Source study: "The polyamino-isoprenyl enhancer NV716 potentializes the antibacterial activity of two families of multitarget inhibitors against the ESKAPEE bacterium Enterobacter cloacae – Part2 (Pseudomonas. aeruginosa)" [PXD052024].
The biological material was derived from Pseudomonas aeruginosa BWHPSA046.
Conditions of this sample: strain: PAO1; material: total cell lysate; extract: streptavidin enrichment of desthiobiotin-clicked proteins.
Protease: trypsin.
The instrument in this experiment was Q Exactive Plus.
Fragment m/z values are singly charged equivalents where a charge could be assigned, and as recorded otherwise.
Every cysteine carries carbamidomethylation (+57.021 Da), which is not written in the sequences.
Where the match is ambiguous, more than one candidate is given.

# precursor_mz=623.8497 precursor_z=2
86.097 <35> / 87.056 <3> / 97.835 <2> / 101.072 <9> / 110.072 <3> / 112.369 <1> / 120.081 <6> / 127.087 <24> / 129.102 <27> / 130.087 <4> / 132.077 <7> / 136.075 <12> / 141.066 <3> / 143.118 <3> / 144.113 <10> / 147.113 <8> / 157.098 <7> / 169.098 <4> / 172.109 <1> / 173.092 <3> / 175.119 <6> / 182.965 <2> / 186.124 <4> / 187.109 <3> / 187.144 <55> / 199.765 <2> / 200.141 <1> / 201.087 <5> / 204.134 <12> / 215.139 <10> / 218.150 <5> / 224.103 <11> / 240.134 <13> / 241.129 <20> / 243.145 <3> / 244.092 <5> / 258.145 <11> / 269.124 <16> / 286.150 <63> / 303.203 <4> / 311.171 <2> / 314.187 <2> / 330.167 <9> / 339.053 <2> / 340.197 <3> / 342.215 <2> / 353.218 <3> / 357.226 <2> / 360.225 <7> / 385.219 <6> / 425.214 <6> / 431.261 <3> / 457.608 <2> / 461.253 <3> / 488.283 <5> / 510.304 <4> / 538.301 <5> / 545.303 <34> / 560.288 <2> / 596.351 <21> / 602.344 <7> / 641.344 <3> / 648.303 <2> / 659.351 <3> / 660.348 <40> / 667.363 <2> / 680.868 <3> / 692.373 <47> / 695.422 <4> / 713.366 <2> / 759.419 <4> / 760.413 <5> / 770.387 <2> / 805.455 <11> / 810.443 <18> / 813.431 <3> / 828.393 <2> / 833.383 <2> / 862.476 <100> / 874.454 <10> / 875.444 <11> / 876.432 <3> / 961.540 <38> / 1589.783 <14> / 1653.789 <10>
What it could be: {"GGK[+43.0058]VGLFGGAGVGK": "very likely, 90%"}
From protein: ATP synthase subunit beta (atpD, Q9HT20)
Organism: Pseudomonas aeruginosa
Measured neutral mass: 1245.685 Da
Residues whose order the peaks leave open: G1-K3
Explained peaks: 147.113 [y1] | 204.134 [y2] | 303.203 [y3] | 360.225 [y4] | 431.261 [y5] | 488.283 [y6] | 545.303 [y7] | 692.373 [y8] | 805.455 [y9] | 862.476 [y10] | 961.540 [y11] | 286.150 [b3] | 385.219 [b4] | 759.419 [b8] | 129.102 [y1-H2O] | 130.087 [y1-NH3] | 186.124 [y2-H2O] | 187.109 [y2-NH3] | 342.215 [y4-H2O] | 269.124 [b3-NH3] | 425.214 [b5-NH3] | 538.301 [b6-NH3] | 87.056 [a2] | 357.226 [a4] | 157.098 [internal VG] | 86.097 [immonium L/I] | 120.081 [immonium F]